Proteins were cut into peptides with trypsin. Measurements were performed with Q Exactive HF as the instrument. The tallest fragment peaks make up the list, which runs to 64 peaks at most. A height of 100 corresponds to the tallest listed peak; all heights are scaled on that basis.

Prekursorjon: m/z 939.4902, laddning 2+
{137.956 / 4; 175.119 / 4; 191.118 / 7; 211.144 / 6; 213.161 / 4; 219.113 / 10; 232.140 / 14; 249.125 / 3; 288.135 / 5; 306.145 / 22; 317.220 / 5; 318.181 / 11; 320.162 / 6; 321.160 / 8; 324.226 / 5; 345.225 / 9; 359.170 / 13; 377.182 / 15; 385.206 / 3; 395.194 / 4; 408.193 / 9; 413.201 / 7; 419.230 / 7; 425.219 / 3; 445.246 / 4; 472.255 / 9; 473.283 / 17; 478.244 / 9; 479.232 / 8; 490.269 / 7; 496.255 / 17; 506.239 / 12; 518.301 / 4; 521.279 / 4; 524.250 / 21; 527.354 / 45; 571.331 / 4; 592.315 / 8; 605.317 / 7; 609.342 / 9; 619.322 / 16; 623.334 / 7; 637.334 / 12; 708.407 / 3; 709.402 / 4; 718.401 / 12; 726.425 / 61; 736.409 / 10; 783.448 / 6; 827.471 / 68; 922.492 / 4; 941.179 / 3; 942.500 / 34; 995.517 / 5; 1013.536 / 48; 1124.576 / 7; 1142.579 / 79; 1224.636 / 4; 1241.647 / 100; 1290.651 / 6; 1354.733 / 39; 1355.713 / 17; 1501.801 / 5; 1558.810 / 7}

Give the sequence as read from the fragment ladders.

Charge 2+ and m/z 939.4902 put the neutral mass of the precursor at 1876.966 Da.

Here is the y series, read from the C-terminus and starting from water plus a proton (19.018):
y1 175.119: +156.101 = R
y2 232.140: +57.021 = G
y3 345.225: +113.085 = L/I
y4 473.283: +128.058 = Q
y(n) 726.425: +253.142 = a gap (could be P + R, in either order)
y(n) 827.471: +101.046 = T
y(n) 942.500: +115.029 = D
y(n) 1013.536: +71.036 = A
y(n) 1142.579: +129.043 = E
y(n) 1241.647: +99.068 = V
y(n) 1354.733: +113.086 = L/I
y(n) 1501.801: +147.068 = F
y(n) 1558.810: +57.009 = G
What remains between the final y ion and the whole peptide (MH+)? 319.16 = a gap (could be R + Y, in either order)

b fragments, read from the N-terminus, starting with one proton (1.007):
b2 219.113: +218.106 = a gap (could be A + F, in either order)
b3 320.162: +101.049 = T
b4 377.182: +57.020 = G
b5 524.250: +147.068 = F
b6 637.334: +113.084 = L/I
b7 736.409: +99.075 = V

From these steps alone: <218.106>TGFLVEADT<253.142>QLGR. L is written for L/I.

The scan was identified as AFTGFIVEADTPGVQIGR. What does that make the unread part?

218.106 Da is AF, whose residues add up to 218.106.
253.142 Da is PGV, whose residues add up to 253.143.
Total: 1876.968 Da calculated, 1876.966 Da from the precursor.

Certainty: confident, 99%
Labelled peaks:
m/z 175.119: y1
m/z 191.118: a2
m/z 213.161: int(IV)
m/z 219.113: b2
m/z 232.140: y2
m/z 249.125: int(FT)
m/z 288.135: int(FTG-18)
m/z 306.145: int(FTG)
m/z 318.181: int(GFI)
m/z 320.162: b3
m/z 345.225: y3
m/z 359.170: b4-18
m/z 377.182: b4
m/z 419.230: int(TGFI)
m/z 473.283: y4
m/z 496.255: a5
m/z 506.239: b5-18
m/z 524.250: b5
m/z 609.342: a6
m/z 619.322: b6-18
m/z 637.334: b6
m/z 708.407: a7
m/z 709.402: y7-17
m/z 726.425: y7
m/z 736.409: b7
m/z 827.471: y8
m/z 942.500: y9
m/z 1013.536: y10
m/z 1124.576: y11-18
m/z 1142.579: y11
m/z 1241.647: y12
m/z 1354.733: y13
m/z 1501.801: y14
m/z 1558.810: y15